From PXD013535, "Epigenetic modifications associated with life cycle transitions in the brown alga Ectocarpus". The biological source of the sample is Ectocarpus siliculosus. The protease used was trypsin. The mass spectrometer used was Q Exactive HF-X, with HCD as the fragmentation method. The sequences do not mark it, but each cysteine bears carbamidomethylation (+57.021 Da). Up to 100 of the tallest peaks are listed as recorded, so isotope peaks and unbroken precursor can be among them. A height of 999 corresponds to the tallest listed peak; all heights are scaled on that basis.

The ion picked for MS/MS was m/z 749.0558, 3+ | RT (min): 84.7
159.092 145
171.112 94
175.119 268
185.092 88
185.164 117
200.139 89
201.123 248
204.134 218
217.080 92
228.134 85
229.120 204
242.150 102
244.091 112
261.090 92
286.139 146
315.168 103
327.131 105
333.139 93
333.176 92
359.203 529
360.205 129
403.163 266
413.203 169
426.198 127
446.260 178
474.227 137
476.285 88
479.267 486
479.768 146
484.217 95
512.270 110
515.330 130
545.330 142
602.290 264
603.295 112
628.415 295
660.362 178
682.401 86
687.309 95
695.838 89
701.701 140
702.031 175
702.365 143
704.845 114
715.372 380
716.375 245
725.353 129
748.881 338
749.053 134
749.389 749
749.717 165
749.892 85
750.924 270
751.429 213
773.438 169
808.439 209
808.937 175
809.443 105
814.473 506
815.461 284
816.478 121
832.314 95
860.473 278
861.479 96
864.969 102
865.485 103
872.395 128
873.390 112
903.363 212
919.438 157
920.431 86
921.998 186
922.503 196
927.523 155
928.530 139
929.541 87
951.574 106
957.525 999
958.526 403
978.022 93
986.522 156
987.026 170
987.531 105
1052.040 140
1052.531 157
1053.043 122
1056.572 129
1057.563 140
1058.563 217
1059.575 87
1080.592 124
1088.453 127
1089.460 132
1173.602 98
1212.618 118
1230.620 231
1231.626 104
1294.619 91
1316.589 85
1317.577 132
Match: AAMENIDHGLLEHWLLNIR - 99%
PTMs: none
Formula: C100H157N29O28S
Explained intensity: 23%
What each peak is: 628.415 is y5; 750.924 is y12²⁺; 175.119 is y1; 403.163 is b4; 751.429 is y12²⁺ isotope; 808.439 is y13²⁺; 922.503 is y15²⁺ isotope; 921.998 is y15²⁺; 808.937 is y13²⁺ isotope; 702.031 is y17³⁺ isotope; 987.026 is y16²⁺ isotope; 986.522 is y16²⁺; 159.092 is imm W; 702.365 is y17³⁺ 2nd isotope; 1052.040 is y17²⁺; 701.701 is y17³⁺; 749.053 is precursor³⁺; 515.330 is y4; 1080.592 is y8; 987.531 is y16²⁺ 2nd isotope; 809.443 is y13²⁺ 2nd isotope; 864.969 is y14²⁺; 1294.619 is b12; 476.285 is y7²⁺; 682.401 is y11²⁺